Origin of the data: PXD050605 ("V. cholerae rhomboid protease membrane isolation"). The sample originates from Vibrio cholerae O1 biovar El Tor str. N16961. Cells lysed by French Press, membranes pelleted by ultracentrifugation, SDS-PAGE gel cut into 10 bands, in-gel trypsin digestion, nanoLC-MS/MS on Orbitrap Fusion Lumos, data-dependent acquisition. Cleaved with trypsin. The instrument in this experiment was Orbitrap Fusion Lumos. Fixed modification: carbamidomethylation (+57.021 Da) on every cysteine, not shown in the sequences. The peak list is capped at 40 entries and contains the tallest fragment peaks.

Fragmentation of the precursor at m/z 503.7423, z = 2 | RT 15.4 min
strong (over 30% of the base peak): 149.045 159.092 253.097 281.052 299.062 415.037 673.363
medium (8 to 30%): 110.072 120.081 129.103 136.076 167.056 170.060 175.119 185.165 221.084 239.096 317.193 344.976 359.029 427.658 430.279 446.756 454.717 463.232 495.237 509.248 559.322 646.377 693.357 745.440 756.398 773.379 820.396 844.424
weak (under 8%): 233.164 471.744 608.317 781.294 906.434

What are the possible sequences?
{"WM[Oxidation]NEIAAR": "99%"}

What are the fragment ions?
175.119: y1, 317.193: y3, 430.279: y4, 559.322: y5, 673.363: y6, 820.396: y7, 756.398: y7-CH4SO, 471.744: prec-CH4SO++, 495.237: prec-NH3++, 159.092: imm(W)

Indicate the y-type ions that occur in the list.
y1, y3, y4, y5, y6 and y7.

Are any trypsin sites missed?
Count: 0.